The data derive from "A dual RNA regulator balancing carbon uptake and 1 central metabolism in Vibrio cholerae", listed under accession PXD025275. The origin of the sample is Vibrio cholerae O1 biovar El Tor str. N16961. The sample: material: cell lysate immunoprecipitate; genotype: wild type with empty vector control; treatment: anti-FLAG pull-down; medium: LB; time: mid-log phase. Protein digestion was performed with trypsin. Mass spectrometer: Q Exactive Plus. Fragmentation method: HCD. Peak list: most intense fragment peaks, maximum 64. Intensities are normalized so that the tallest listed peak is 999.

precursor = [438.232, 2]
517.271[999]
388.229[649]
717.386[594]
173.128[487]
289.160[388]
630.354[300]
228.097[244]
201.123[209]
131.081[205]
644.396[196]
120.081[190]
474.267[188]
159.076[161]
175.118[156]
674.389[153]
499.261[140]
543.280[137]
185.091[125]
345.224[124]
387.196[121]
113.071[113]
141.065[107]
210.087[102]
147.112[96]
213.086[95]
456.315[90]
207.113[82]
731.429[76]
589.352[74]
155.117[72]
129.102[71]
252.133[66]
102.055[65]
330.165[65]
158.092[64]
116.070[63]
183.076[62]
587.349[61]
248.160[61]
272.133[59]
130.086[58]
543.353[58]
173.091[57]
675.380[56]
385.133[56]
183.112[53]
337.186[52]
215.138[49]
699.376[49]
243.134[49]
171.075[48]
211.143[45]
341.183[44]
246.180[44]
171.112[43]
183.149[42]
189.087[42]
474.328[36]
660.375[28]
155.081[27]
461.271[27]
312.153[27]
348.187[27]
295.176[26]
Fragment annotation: 175.118 y1, 289.160 y3, 388.229 y4, 517.271 y5, 630.354 y6, 717.386 y7, 159.076 b2, 158.092 y1-NH3, 272.133 y3-NH3, 499.261 y5-H2O, 699.376 y7-H2O, 141.065 b2-H2O, 228.097 b3-H2O, 341.183 b4-H2O, 131.081 a2, 171.075 TS-H2O internal, 173.128 SL-CO internal, 183.112 SL-H2O internal, 189.087 TS internal, 201.123 SL internal, 215.138 LE-CO internal, 243.134 LE internal, 312.153 SLE-H2O internal, 330.165 SLE internal, 102.055 immonium E
Suggested sequence: GTSLEVGGR [99%]
Formula: C35H62N12O14
Calculated monoisotopic mass: 874.4508 Da
Bond coverage: 6 of 8
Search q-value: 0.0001
Neutral mass: 874.449 Da
Residues the ladder does not order: G1-T2